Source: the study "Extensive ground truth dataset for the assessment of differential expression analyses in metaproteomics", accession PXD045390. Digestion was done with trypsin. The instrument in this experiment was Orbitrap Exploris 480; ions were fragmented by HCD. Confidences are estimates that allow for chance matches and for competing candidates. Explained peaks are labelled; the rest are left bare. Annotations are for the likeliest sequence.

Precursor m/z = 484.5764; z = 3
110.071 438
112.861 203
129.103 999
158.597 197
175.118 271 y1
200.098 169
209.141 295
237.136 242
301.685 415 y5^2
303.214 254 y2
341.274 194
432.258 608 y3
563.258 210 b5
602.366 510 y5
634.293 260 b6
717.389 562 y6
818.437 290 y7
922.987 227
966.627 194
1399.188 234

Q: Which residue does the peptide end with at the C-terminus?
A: Arginine [R].

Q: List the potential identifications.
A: KSM[Oxidation]AEATDGLEKR
Reliability: 99%
Lower-ranked matches: none

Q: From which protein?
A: Cobalamin synthesis protein (RL4362, Q1MB36, Rhizobium johnstonii), residues 165 to 177 (shared; other genes: 2).

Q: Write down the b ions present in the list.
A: b5 and b6.